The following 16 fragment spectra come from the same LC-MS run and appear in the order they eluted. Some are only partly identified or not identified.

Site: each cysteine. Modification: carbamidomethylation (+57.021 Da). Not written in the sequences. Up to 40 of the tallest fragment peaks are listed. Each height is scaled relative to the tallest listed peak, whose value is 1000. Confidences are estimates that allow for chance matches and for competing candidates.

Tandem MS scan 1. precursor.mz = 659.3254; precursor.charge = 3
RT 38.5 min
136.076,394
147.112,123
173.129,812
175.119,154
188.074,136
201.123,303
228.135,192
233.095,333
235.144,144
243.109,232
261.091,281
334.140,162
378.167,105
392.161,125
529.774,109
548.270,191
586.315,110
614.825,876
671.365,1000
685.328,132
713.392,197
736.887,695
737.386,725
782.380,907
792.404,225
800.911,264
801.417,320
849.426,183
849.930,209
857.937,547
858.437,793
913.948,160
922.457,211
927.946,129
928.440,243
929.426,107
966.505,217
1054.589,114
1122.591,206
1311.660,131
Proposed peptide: MENQMLGLINAGEENRR at M+1 (confident)
Elemental formula: C79H135N27O28S2; Monoisotopic mass: 1973.9411 Da; Taxon: Anaerostipes caccae
Identified fragments: [(175.119, "y(1)"), (228.135, "internal-IN"), (233.095, "a(2)"), (243.109, "internal-NQ"), (261.091, "b(2)"), (529.774, "y(9)++"), (586.315, "y(10)++"), (614.825, "y(11)++"), (671.365, "y(12)++"), (736.887, "y(13)++"), (737.386, "y(13)++ isotope"), (792.404, "y(14)-NH3++"), (800.911, "y(14)++"), (801.417, "y(14)++ isotope"), (849.426, "y(15)-NH3++"), (849.930, "y(15)-NH3++ isotope"), (857.937, "y(15)++"), (858.437, "y(15)++ isotope"), (913.948, "y(16)-NH3++"), (922.457, "y(16)++")]

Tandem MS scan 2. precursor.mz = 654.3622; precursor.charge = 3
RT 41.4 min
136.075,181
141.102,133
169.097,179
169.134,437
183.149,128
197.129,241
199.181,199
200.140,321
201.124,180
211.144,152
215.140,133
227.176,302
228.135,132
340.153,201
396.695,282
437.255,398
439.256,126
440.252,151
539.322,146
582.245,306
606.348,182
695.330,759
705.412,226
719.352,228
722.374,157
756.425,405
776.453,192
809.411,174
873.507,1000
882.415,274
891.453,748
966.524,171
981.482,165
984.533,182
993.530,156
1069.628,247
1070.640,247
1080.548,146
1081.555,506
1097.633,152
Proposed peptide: CQHGVIPVPVPAVTAVTSK at M+1 (fairly confident)
Elemental formula: C87H146N24O25S; Monoisotopic mass: 1959.0612 Da; Taxon: Anaerostipes caccae
Identified fragments: [(141.102, "internal-PA-CO"), (169.097, "internal-PA"), (169.134, "internal-PV-CO"), (183.149, "internal-IP-CO"), (197.129, "internal-PV"), (201.124, "internal-VT"), (211.144, "internal-IP"), (396.695, "b(7)++"), (437.255, "y(9)++"), (440.252, "internal-PAVTA"), (539.322, "internal-PAVTAV"), (582.245, "b(5)"), (606.348, "y(6)"), (695.330, "b(6)"), (705.412, "y(7)"), (776.453, "y(8)"), (873.507, "y(9)"), (891.453, "b(8)"), (1069.628, "y(11)"), (1070.640, "y(11) isotope")]

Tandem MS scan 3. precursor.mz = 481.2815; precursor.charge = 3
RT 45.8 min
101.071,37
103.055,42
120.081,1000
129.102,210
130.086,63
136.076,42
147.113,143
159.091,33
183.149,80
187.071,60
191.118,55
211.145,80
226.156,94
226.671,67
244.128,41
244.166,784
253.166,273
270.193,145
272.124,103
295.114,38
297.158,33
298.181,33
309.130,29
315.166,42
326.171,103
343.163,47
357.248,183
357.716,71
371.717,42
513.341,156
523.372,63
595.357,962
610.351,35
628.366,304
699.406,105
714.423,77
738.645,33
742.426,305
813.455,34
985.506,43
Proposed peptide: IRPLDFADGVLPK at M+1 (confident)
Elemental formula: C67H109N17O18; Monoisotopic mass: 1439.8136 Da; Taxon: Anaerostipes caccae
Identified fragments: [(120.081, "Imm-F"), (129.102, "y(1)-H2O"), (130.086, "y(1)-NH3"), (147.113, "y(1)"), (183.149, "internal-PL-CO"), (187.071, "internal-AD"), (211.145, "internal-PL"), (226.156, "y(2)-H2O"), (244.166, "y(2)"), (253.166, "b(2)-NH3"), (270.193, "b(2)"), (272.124, "internal-DGV"), (298.181, "b(5)++"), (326.171, "internal-PLD"), (343.163, "internal-ADGV"), (357.248, "y(3)"), (371.717, "b(6)++"), (513.341, "y(5)"), (595.357, "b(5)"), (610.351, "y(6)-H2O"), (628.366, "y(6)"), (699.406, "y(7)"), (742.426, "b(6)"), (813.455, "b(7)"), (985.506, "b(9)")]

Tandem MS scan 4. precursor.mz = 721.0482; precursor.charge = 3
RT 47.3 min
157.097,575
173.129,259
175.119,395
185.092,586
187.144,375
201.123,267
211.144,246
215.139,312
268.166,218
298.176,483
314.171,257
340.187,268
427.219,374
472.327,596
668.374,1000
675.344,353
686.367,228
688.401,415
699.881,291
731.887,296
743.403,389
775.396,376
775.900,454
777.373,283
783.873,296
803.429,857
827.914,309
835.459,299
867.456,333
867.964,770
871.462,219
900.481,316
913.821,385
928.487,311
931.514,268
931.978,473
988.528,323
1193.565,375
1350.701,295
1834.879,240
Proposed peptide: SPLEALSIGVDM[+15.9949]KDTDIALR at M+1 (confident)
Elemental formula: C92H158N24O33S; Monoisotopic mass: 2159.1144 Da; Taxon: Anaerostipes caccae
Identified fragments: [(157.097, "a(2)"), (173.129, "internal-LS-CO"), (175.119, "y(1)"), (185.092, "b(2)"), (201.123, "internal-LS"), (211.144, "internal-PL"), (298.176, "b(3)"), (314.171, "internal-LEA"), (340.187, "internal-PLE"), (427.219, "b(4)"), (472.327, "y(4)"), (675.344, "y(12)++"), (688.401, "y(6)"), (699.881, "y(13)-CH4SO++"), (731.887, "y(13)++"), (743.403, "y(14)-CH4SO++"), (775.396, "y(14)++"), (775.900, "y(14)++ isotope"), (803.429, "y(7)"), (835.459, "y(16)-CH4SO++"), (867.456, "y(16)++"), (867.964, "y(16)++ isotope"), (931.514, "y(8)"), (931.978, "y(17)++"), (988.528, "y(18)++"), (1193.565, "y(10)")]

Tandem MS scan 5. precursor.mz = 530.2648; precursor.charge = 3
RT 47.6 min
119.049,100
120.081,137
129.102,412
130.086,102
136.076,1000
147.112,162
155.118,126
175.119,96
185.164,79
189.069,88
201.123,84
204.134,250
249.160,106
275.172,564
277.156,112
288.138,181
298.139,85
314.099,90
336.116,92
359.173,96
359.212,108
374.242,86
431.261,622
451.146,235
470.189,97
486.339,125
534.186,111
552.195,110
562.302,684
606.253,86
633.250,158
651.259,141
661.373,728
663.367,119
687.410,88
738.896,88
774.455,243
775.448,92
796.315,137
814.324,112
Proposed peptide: YGDDTVYIVMGVAGK at M+1 (confident)
Elemental formula: C71H110N16O23S; Monoisotopic mass: 1586.7650 Da; Taxon: Anaerostipes caccae
Identified fragments: [(129.102, "y(1)-H2O"), (130.086, "y(1)-NH3"), (136.076, "Imm-Y"), (147.112, "y(1)"), (189.069, "internal-MG"), (201.123, "internal-TV"), (204.134, "y(2)"), (249.160, "internal-YI-CO"), (275.172, "y(3)"), (277.156, "internal-YI"), (288.138, "internal-VMG"), (336.116, "b(3)"), (359.173, "internal-MGVA"), (374.242, "y(4)"), (431.261, "y(5)"), (451.146, "b(4)"), (534.186, "b(5)-H2O"), (552.195, "b(5)"), (562.302, "y(6)"), (633.250, "b(6)-H2O"), (651.259, "b(6)"), (661.373, "y(7)"), (774.455, "y(8)"), (796.315, "b(7)-H2O"), (814.324, "b(7)")]

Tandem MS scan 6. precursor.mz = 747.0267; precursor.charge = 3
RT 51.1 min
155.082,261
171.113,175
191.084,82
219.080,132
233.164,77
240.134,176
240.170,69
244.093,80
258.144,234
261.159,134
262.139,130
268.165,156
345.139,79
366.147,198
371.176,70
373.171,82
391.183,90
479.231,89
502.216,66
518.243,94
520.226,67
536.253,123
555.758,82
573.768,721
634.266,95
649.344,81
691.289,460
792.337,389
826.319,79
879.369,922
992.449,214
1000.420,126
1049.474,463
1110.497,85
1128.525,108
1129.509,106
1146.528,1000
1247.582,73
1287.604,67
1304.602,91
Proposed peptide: GISMFLVDAGTPGLSTGNEEDK at M+1 (confident)
Elemental formula: C95H152N24O36S; Monoisotopic mass: 2237.0522 Da; Taxon: Anaerostipes caccae
Identified fragments: [(155.082, "internal-PG"), (171.113, "b(2)"), (191.084, "internal-SM-CO"), (219.080, "internal-SM"), (233.164, "internal-FL-CO"), (240.134, "b(3)-H2O"), (244.093, "internal-NE"), (258.144, "b(3)"), (261.159, "internal-FL"), (262.139, "y(2)"), (268.165, "internal-PGL"), (345.139, "internal-DAGT"), (366.147, "internal-SMF"), (371.176, "b(4)-H2O"), (373.171, "y(3)-H2O"), (391.183, "y(3)"), (479.231, "internal-ISMF"), (502.216, "y(4)-H2O"), (518.243, "b(5)-H2O"), (520.226, "y(4)"), (536.253, "b(5)"), (573.768, "y(11)++"), (634.266, "y(5)"), (649.344, "b(6)"), (691.289, "y(6)"), (792.337, "y(7)"), (879.369, "y(8)"), (992.449, "y(9)"), (1049.474, "y(10)"), (1128.525, "y(11)-H2O"), (1129.509, "y(11)-NH3"), (1146.528, "y(11)"), (1247.582, "y(12)"), (1304.602, "y(13)")]

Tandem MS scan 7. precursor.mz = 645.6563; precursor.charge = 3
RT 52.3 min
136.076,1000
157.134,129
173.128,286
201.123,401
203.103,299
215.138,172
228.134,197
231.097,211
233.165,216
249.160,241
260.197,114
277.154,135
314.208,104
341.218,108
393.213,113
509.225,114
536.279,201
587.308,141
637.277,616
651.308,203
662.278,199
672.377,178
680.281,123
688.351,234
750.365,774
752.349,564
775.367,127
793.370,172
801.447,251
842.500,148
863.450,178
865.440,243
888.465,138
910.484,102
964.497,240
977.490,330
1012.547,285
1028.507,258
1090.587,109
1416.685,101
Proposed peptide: TEATGYGLLYLTDEM[+15.9949]LK at M+1 (confident)
Elemental formula: C86H136N18O30S; Monoisotopic mass: 1932.9390 Da; Taxon: Anaerostipes caccae
Identified fragments: [(136.076, "Imm-Y"), (203.103, "a(2)"), (231.097, "b(2)"), (260.197, "y(2)"), (536.279, "y(4)"), (651.308, "y(5)"), (662.278, "b(7)-H2O"), (680.281, "b(7)"), (688.351, "y(6)-CH4SO"), (752.349, "y(6)"), (775.367, "b(8)-H2O"), (793.370, "b(8)"), (865.440, "y(7)"), (964.497, "y(8)-CH4SO"), (1028.507, "y(8)")]

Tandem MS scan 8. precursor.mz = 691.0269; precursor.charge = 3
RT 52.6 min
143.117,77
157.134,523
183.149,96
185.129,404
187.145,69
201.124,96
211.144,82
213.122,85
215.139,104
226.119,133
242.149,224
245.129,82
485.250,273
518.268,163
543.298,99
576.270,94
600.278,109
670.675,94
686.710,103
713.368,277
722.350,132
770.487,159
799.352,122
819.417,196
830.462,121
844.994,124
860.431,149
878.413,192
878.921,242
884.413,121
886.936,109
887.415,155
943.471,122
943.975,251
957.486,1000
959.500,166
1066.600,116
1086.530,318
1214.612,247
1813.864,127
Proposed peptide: AILQEDSVKEPFLDYFR at M+1 (confident)
Elemental formula: C96H144N22O29; Monoisotopic mass: 2069.0470 Da; Taxon: Anaerostipes caccae
Identified fragments: [(157.134, "a(2)"), (185.129, "b(2)"), (242.149, "internal-LQ"), (245.129, "internal-PF"), (485.250, "y(3)"), (600.278, "y(4)"), (713.368, "y(5)"), (860.431, "y(6)"), (878.413, "y(14)-NH3++"), (878.921, "y(14)-NH3++ isotope"), (886.936, "y(14)++"), (943.471, "y(15)++"), (943.975, "y(15)++ isotope"), (957.486, "y(7)"), (1086.530, "y(8)"), (1214.612, "y(9)")]

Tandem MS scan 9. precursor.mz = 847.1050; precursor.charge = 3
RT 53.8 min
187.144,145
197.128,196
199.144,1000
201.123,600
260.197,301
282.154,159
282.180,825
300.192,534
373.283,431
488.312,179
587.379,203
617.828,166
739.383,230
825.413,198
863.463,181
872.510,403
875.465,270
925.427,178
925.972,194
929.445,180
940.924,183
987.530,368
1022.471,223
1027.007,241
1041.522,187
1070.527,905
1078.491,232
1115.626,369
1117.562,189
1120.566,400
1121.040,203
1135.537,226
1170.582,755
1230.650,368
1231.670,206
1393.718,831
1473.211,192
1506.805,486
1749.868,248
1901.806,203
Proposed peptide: VVTVSDSTGWIYDKDGIDVDLLK at M+1 (confident)
Elemental formula: C114H180N26O39; Monoisotopic mass: 2537.2901 Da; Taxon: Anaerostipes caccae
Identified fragments: [(187.144, "y(3)++"), (199.144, "b(2)"), (201.123, "internal-VT"), (260.197, "y(2)"), (282.180, "b(3)-H2O"), (300.192, "b(3)"), (373.283, "y(3)"), (488.312, "y(4)"), (587.379, "y(5)"), (872.510, "y(8)"), (875.465, "y(15)++"), (925.972, "y(16)++"), (987.530, "y(9)"), (1027.007, "y(18)++"), (1070.527, "y(19)++"), (1115.626, "y(10)"), (1170.582, "y(21)++"), (1230.650, "y(11)"), (1393.718, "y(12)"), (1506.805, "y(13)")]

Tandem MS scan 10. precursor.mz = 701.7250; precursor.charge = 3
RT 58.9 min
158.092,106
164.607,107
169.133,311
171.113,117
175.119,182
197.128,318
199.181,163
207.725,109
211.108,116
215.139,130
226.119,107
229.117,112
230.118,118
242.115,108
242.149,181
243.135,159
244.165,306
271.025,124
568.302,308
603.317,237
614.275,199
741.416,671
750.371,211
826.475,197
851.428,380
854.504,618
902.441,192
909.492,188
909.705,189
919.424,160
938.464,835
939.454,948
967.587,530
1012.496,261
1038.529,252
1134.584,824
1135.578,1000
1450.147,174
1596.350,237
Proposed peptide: VKGDVLEILPVSTFEEAVR at M+2 (fairly confident)
Elemental formula: C95H157N23O30; Monoisotopic mass: 2100.1467 Da; Taxon: Anaerostipes caccae
Identified fragments: [(158.092, "y(1)-NH3"), (169.133, "internal-PV-CO"), (171.113, "internal-AV"), (175.119, "y(1)"), (197.128, "internal-PV"), (215.139, "internal-LE-CO"), (243.135, "internal-LE"), (603.317, "y(5)"), (741.416, "b(7)"), (750.371, "y(6)"), (851.428, "y(7)"), (854.504, "b(8)"), (938.464, "y(8)"), (967.587, "b(9)"), (1134.584, "y(10)"), (1135.578, "y(10) isotope")]

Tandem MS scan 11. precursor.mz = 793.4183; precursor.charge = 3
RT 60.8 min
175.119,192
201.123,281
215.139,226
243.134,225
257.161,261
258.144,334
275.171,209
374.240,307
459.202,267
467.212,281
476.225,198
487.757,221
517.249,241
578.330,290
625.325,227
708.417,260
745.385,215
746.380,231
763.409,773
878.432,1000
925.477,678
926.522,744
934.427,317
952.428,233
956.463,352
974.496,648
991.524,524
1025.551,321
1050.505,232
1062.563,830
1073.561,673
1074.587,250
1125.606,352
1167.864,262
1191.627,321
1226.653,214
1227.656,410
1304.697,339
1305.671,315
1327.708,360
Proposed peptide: M[+15.9949]KLDQITAGVLEAIDGQGFVQK at M+1 (fairly confident)
Elemental formula: C104H173N27O34S; Monoisotopic mass: 2376.2359 Da; Taxon: Anaerostipes caccae
Identified fragments: [(215.139, "internal-IT"), (243.134, "internal-LE"), (257.161, "y(2)-H2O"), (258.144, "y(2)-NH3"), (275.171, "y(2)"), (374.240, "y(3)"), (487.757, "b(9)++"), (578.330, "y(5)"), (745.385, "b(6)"), (746.380, "y(7)-NH3"), (763.409, "y(7)"), (878.432, "y(8)"), (974.496, "b(9)"), (991.524, "y(9)"), (1062.563, "y(10)"), (1073.561, "b(10)"), (1304.697, "y(12)")]

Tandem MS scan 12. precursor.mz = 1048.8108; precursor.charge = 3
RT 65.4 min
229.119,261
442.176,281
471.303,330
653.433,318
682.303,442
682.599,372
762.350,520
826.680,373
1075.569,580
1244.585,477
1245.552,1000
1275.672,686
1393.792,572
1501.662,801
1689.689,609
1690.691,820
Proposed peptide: IVFM[+15.9949]FPGQGAQYVGMGQEFYDSFEHSR at M+1 (tentative)
Identified fragments: [(442.176, "internal-FM[+15.9949]F"), (762.350, "y(6)"), (1245.552, "y(22)++"), (1501.662, "y(12)"), (1689.689, "y(14)"), (1690.691, "y(14) isotope")]

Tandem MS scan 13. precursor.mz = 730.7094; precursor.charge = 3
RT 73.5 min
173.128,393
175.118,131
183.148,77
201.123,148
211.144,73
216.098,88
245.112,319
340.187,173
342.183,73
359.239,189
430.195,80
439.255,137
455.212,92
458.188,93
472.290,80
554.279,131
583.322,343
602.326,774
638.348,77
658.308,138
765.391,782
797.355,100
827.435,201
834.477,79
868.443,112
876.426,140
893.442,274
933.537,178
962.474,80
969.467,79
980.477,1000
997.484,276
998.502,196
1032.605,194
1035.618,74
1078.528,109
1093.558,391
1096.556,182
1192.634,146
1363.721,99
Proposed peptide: SLGN[+0.9840]GIDPLEVISQYGADALR at M+1 (fairly confident)
Elemental formula: C95H153N25O34; Monoisotopic mass: 2188.1012 Da; Taxon: Anaerostipes caccae
Identified fragments: [(173.128, "a(2)"), (175.118, "y(1)"), (183.148, "internal-PL-CO"), (201.123, "b(2)"), (211.144, "internal-PL"), (216.098, "internal-SQ"), (340.187, "internal-PLE"), (359.239, "y(3)"), (430.195, "b(5)"), (439.255, "internal-IDPL"), (455.212, "internal-DPLE"), (602.326, "y(6)"), (658.308, "b(7)"), (765.391, "y(7)"), (868.443, "b(9)"), (876.426, "y(8)-NH3"), (893.442, "y(8)"), (962.474, "y(9)-H2O"), (980.477, "y(9)"), (997.484, "b(10)"), (1078.528, "b(11)-H2O"), (1093.558, "y(10)"), (1096.556, "b(11)"), (1192.634, "y(11)")]

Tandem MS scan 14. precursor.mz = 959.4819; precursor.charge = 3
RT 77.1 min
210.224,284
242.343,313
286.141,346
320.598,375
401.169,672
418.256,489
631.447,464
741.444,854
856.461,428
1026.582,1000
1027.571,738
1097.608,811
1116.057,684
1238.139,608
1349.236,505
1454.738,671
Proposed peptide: LGDDPFGDYIVEVLDEAGIDTSHIKR at M+2 (fairly confident)
Elemental formula: C127H196N32O44; Monoisotopic mass: 2873.4083 Da; Taxon: Anaerostipes caccae
Identified fragments: [(286.141, "b(3)"), (401.169, "b(4)"), (741.444, "y(6)"), (856.461, "y(7)"), (1026.582, "y(9)"), (1097.608, "y(10)"), (1454.738, "y(13)")]

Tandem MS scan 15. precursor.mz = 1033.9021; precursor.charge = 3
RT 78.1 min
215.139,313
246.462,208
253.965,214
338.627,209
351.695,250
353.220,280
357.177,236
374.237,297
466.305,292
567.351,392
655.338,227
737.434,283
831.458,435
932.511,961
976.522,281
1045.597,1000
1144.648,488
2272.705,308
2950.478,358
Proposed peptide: TLPVGVILTLAAAGSETSDSAVLTNTEIQVK at M+1 (tentative)
Identified fragments: [(215.139, "b(2)"), (353.220, "internal-PVGV"), (374.237, "y(3)"), (466.305, "internal-PVGVI"), (567.351, "b(6)"), (831.458, "y(7)"), (932.511, "y(8)"), (1045.597, "y(9)"), (1144.648, "y(10)")]

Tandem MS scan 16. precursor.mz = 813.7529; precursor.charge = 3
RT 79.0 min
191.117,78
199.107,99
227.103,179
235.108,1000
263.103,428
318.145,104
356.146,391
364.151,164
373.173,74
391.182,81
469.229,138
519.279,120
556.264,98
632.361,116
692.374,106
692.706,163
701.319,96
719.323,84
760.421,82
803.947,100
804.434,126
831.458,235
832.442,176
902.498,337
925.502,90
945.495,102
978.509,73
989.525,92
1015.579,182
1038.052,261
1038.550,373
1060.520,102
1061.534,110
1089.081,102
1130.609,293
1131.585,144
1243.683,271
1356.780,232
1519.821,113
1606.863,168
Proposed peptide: DFTPEEISYLLDLAAQLKEDK at M+1 (confident)
Elemental formula: C110H172N24O38; Monoisotopic mass: 2437.2264 Da; Taxon: Anaerostipes caccae
Identified fragments: [(199.107, "internal-TP"), (227.103, "internal-PE"), (235.108, "a(2)"), (263.103, "b(2)"), (356.146, "internal-PEE"), (364.151, "b(3)"), (373.173, "y(3)-H2O"), (391.182, "y(3)"), (469.229, "internal-PEEI"), (519.279, "y(4)"), (556.264, "internal-PEEIS"), (632.361, "y(5)"), (692.374, "y(18)+++"), (692.706, "y(18)+++ isotope"), (719.323, "internal-PEEISY"), (760.421, "y(6)"), (803.947, "y(14)++"), (831.458, "y(7)"), (902.498, "y(8)"), (989.525, "y(17)++"), (1015.579, "y(9)"), (1038.052, "y(18)++"), (1038.550, "y(18)++ isotope"), (1130.609, "y(10)"), (1243.683, "y(11)"), (1356.780, "y(12)"), (1606.863, "y(14)")]

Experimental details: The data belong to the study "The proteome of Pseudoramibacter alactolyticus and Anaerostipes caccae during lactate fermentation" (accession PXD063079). Species listed for the study: Anaerostipes caccae and Pseudoramibacter alactolyticus. Proteomics of the chain-elongating bacteria Pseudoramibacter alactolyticus and Anaerostipes caccae grown on lactate with added acetate. For P. alactolyticus, the effect of leaving out acetate on the soluble proteome was also tested by comparing cultures grown on lactate with and without acetate. Conditions of this sample: material: cells; time: mid-exponential phase. The proteins had been digested by trypsin. Tandem mass spectra were obtained on Q Exactive by means of HCD fragmentation.